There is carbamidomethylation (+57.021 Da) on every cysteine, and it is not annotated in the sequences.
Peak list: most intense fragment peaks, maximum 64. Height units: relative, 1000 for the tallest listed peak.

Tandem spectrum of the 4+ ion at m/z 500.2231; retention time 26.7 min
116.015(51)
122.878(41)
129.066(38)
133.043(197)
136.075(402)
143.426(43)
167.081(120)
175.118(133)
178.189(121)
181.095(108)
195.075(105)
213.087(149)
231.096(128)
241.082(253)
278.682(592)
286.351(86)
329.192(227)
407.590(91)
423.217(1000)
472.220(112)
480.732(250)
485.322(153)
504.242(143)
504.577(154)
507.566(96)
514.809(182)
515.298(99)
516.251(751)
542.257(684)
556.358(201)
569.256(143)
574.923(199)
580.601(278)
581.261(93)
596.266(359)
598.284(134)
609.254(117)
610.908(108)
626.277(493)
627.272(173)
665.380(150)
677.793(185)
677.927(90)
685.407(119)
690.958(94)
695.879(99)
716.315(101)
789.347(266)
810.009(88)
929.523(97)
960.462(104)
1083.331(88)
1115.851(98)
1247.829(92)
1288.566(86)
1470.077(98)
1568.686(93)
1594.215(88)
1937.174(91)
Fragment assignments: 175.118 (y1 +R), 329.192 (y3 +GP), 485.322 (y4 +K(me2)), 556.358 (y5 +A), 278.682 (y5++), 685.407 (y6 +E), 423.217 (y7++ +C), 960.462 (y8 +D), 480.732 (y8++), 516.251 (y9++ +A), 596.266 (y10++ +C), 677.793 (y11++ +Y), 504.242 (y12+++ +K(me2)), 542.257 (y13+++ +N), 580.601 (y14+++ +D), 472.220 (y8-NH3++), 241.082 (b2-H2O), 626.277 (b5-H2O), 627.272 (b5-NH3), 789.347 (b6-H2O), 231.096 (a2), 133.043 (C(cam) immonium), 136.075 (Y immonium), 504.577 (y12+++ isotope)
Ranking:
1) EEDNK(me2)YCADCEAK(me2)GPR, very likely, 85%
Modifications: dimethylation on K5 and dimethylation on K13 | Chemical formula: C81H128N24O31S2 | Backbone bonds with an ion: 13 of 15 | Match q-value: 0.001 | Source protein: Stromal membrane-associated protein 1 (Smap1, Q91VZ6) | Location: 27-42 | Measured neutral mass: 1996.863 Da

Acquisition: The sample was prepared from Mus musculus. Experimental condition: strain: C57BL/6; material: primary cortical neurons (embryonic, 7 days in vitro); medium: neurobasal medium with B27; extract: N-terminal peptide enrichment (TAILS); fraction: fraction 1. The protein sample was treated with trypsin for digestion. The measurements used LTQ Orbitrap as the mass spectrometer and HCD for fragmentation.